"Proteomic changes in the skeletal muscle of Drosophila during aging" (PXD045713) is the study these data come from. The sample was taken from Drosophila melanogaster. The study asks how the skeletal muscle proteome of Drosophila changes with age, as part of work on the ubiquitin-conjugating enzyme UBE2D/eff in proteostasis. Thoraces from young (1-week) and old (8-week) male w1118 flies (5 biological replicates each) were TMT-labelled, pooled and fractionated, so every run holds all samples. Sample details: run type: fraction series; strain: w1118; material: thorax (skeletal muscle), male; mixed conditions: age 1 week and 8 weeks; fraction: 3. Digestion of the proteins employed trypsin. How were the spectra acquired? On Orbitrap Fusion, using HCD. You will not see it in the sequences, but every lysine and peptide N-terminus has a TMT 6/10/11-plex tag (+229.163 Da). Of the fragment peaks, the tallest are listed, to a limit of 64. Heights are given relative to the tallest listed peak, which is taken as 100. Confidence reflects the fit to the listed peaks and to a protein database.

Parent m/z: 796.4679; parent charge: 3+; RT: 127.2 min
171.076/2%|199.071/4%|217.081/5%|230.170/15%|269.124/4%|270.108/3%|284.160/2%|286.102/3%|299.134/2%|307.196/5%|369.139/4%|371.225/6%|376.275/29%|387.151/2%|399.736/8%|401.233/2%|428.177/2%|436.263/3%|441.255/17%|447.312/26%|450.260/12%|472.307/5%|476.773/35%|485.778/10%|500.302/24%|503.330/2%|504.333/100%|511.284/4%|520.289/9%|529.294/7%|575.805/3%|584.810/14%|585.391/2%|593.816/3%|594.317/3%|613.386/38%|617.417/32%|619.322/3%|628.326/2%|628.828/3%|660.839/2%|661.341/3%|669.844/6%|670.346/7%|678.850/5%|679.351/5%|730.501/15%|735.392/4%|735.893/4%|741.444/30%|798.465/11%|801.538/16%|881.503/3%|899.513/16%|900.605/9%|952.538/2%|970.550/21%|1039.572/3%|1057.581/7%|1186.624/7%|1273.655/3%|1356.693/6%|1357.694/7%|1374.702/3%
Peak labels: y1 at 376.275, y2 at 447.312, y3 at 504.333, y4 at 617.417, y5 at 730.501, y6 at 801.538, y7 at 900.605, b3 at 401.233, b4 at 500.302, b5 at 613.386, b6 at 741.444, b7 at 798.465, b8 at 899.513, b9 at 970.550, b10 at 1057.581, b11 at 1186.624, b12 at 1273.655, b13 at 1374.702, b8-H2O at 881.503, b9-H2O at 952.538, b10-H2O at 1039.572, b13-H2O at 1356.693, a4 at 472.307, a5 at 585.391, int SE-H2O at 199.071, int SE at 217.081, whole tag at 230.170, b13-H2O iso1 at 1357.694
Matches: {"GGGVIQGTASESTLVALLGAK": "99%"}
PTMs: only the fixed ones; Elemental formula: C99[13C]8H185N25[15N]2O33; Monoisotopic mass: 2386.3837 Da; Intensity explained: 68%; Neutral mass: 2386.382 Da; Residues whose order the peaks leave open: G1-G3